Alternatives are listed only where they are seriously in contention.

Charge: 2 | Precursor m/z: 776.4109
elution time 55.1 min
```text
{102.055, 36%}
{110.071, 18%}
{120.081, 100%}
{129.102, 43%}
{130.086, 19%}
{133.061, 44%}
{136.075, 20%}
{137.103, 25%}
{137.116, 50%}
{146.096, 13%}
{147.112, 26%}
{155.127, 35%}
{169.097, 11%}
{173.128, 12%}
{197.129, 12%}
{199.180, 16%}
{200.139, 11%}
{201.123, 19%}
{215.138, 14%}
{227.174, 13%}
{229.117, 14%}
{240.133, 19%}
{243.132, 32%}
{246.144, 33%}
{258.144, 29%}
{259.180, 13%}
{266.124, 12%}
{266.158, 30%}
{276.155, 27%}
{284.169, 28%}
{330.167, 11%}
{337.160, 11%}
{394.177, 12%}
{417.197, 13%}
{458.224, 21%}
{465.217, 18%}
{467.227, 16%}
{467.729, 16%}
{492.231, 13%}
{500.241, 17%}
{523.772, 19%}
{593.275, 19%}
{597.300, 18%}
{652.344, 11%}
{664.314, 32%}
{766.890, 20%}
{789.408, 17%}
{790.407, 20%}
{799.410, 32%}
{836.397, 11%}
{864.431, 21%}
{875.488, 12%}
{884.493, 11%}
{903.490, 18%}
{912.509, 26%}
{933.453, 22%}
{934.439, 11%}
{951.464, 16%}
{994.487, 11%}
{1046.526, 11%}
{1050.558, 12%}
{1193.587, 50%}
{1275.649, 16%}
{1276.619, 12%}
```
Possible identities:
* AQHQQALSSLELLN: high
Mods: none; Mass error: +1.3 ppm; Observed mass: 1550.807 Da; Termini: one end was not made by the enzyme
Identified fragments:
```text
{102.055, 36%} (E immonium)
{110.071, 18%} (H immonium)
{120.081, 100%} (n/a)
{129.102, 43%} (n/a)
{130.086, 19%} (n/a)
{133.061, 44%} (y(1))
{136.075, 20%} (n/a)
{137.103, 25%} (n/a)
{137.116, 50%} (n/a)
{146.096, 13%} (n/a)
{147.112, 26%} (n/a)
{155.127, 35%} (n/a)
{169.097, 11%} (n/a)
{173.128, 12%} (n/a)
{197.129, 12%} (n/a)
{199.180, 16%} (n/a)
{200.139, 11%} (n/a)
{201.123, 19%} (n/a)
{215.138, 14%} (n/a)
{227.174, 13%} (n/a)
{229.117, 14%} (y(2)-NH3)
{240.133, 19%} (n/a)
{243.132, 32%} (n/a)
{246.144, 33%} (y(2))
{258.144, 29%} (n/a)
{259.180, 13%} (n/a)
{266.124, 12%} (n/a)
{266.158, 30%} (n/a)
{276.155, 27%} (n/a)
{284.169, 28%} (n/a)
{330.167, 11%} (internal-SLE)
{337.160, 11%} (b(3))
{394.177, 12%} (n/a)
{417.197, 13%} (internal-SSLE)
{458.224, 21%} (n/a)
{465.217, 18%} (b(4))
{467.227, 16%} (b(9)-H2O(2+))
{467.729, 16%} (b(9)-H2O(2+) M+1)
{492.231, 13%} (n/a)
{500.241, 17%} (n/a)
{523.772, 19%} (b(10)-H2O(2+))
{593.275, 19%} (b(5))
{597.300, 18%} (b(11)(2+))
{652.344, 11%} (n/a)
{664.314, 32%} (b(6))
{766.890, 20%} (n/a)
{789.408, 17%} (n/a)
{790.407, 20%} (n/a)
{799.410, 32%} (n/a)
{836.397, 11%} (n/a)
{864.431, 21%} (b(8))
{875.488, 12%} (n/a)
{884.493, 11%} (n/a)
{903.490, 18%} (n/a)
{912.509, 26%} (n/a)
{933.453, 22%} (b(9)-H2O)
{934.439, 11%} (b(9)-NH3)
{951.464, 16%} (b(9))
{994.487, 11%} (n/a)
{1046.526, 11%} (b(10)-H2O)
{1050.558, 12%} (n/a)
{1193.587, 50%} (b(11))
{1275.649, 16%} (n/a)
{1276.619, 12%} (n/a)
```

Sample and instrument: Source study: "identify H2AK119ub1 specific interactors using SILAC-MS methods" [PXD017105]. organism=Homo sapiens. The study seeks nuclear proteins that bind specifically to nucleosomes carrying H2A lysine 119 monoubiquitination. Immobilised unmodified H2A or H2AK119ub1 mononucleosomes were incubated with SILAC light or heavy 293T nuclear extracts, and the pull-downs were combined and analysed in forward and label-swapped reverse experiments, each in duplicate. Recorded for this sample: strain: HEK293T; material: nuclear extract pull-down; extract: mononucleosome pull-down, in-gel digest; bait: H2AK119ub1 mononucleosome and unmodified H2A mononucleosome mixed. Protein cleavage by trypsin. Fragmentation by HCD; spectra measured on Q Exactive.